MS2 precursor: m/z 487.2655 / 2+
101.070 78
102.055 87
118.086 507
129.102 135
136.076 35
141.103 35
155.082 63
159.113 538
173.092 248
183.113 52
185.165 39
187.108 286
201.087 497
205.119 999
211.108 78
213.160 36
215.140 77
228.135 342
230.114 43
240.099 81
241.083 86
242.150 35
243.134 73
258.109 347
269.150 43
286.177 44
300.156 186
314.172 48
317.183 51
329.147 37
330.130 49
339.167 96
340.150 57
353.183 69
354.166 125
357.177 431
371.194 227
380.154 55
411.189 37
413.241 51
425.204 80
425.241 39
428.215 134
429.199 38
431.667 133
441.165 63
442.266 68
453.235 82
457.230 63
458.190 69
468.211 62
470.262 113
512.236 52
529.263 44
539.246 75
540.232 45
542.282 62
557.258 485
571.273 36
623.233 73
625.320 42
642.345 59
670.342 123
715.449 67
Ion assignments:
118.086 y1
205.119 y2
201.087 b2
300.156 b3
428.215 b4
557.258 b5
670.342 b6
187.108 y2-H2O
286.177 y3-H2O
411.189 b4-NH3
539.246 b5-H2O
540.232 b5-NH3
173.092 a2
529.263 a5
642.345 a6
185.165 int(IV-CO)
213.160 int(IV)
215.140 int(EI-CO)
228.135 int(VQ)
230.114 int(QE-CO)
240.099 int(QE-H2O)
243.134 int(EI)
258.109 int(QE)
339.167 int(EVQ-H2O)
353.183 int(QEI-H2O)
357.177 int(EVQ)
371.194 int(QEI)
470.262 int(VQEI)
101.070 immonium Q
102.055 immonium E
Best hit: AEVQEIVSV (near certain)
Chemical formula: C42H72N10O16; Calculated monoisotopic mass: 972.5128 Da; Share of listed intensity explained: 69%; Order not shown by the fragments: A1-E2

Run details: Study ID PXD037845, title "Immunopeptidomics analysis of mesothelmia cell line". Sample organism: Homo sapiens. The peptides were analyzed without enzymatic digestion. Mass spectrometer used: Orbitrap Fusion.